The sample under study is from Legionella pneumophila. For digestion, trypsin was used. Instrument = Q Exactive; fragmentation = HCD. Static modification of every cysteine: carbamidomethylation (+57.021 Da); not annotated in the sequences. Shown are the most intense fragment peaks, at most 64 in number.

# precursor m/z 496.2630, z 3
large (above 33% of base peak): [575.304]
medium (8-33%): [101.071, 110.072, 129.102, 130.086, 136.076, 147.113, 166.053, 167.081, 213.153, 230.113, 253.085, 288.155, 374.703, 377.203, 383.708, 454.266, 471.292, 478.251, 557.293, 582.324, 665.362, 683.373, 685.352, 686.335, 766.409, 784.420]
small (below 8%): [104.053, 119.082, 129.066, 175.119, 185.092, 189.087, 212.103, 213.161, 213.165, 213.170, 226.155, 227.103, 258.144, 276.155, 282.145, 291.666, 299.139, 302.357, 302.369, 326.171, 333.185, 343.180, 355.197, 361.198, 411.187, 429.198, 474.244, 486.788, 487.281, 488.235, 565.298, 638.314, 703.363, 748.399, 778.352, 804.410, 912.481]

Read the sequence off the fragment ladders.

The precursor is at m/z 496.2630, its charge is 3+, and its neutral mass is 1485.767 Da.

y series, read from the C-terminus, beginning at water plus a proton (19.018):
y1 147.113: +128.095 = K
y2 276.155: +129.042 = E
y3 377.203: +101.048 = T
y4 478.251: +101.048 = T
y5 575.304: +97.053 = P
y6 703.363: +128.059 = Q
y7 804.410: +101.047 = T
Mass difference, last y ion to MH+: 682.36 = residues left unassigned

b-ion series, N-terminus onward, starting at 1.007 (a proton):
b2 226.155: +225.148 = a mass that would fit K + P
b3 355.197: +129.042 = E
b4 454.266: +99.069 = V
b5 582.324: +128.058 = Q
b6 683.373: +101.049 = T
b7 784.420: +101.047 = T
b8 912.481: +128.061 = Q

These singly charged ions give only part of the sequence: [gap 225.148]EVQTTQPTTEK.

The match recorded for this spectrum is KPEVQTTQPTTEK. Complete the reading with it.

225.148: KP, 225.148 by calculation
Peptide mass: 1485.767 Da (calculated).

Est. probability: 99%
Matched peaks: 147.113 (y1), 276.155 (y2), 377.203 (y3), 478.251 (y4), 575.304 (y5), 288.155 (y5^2), 703.363 (y6), 804.410 (y7), 226.155 (b2), 355.197 (b3), 454.266 (b4), 582.324 (b5), 291.666 (b5^2), 683.373 (b6), 784.420 (b7), 912.481 (b8), 129.102 (y1-18), 130.086 (y1-17), 258.144 (y2-18), 557.293 (y5-18), 685.352 (y6-18), 686.335 (y6-17), 343.180 (y6-18^2), 565.298 (b5-17), 665.362 (b6-18), 333.185 (b6-18^2), 766.409 (b7-18), 383.708 (b7-18^2), 212.103 (internal-QT-18), 227.103 (internal-PE), 230.113 (internal-QT), 326.171 (internal-PEV), 429.198 (internal-PTTE), 101.071 (Imm-Q)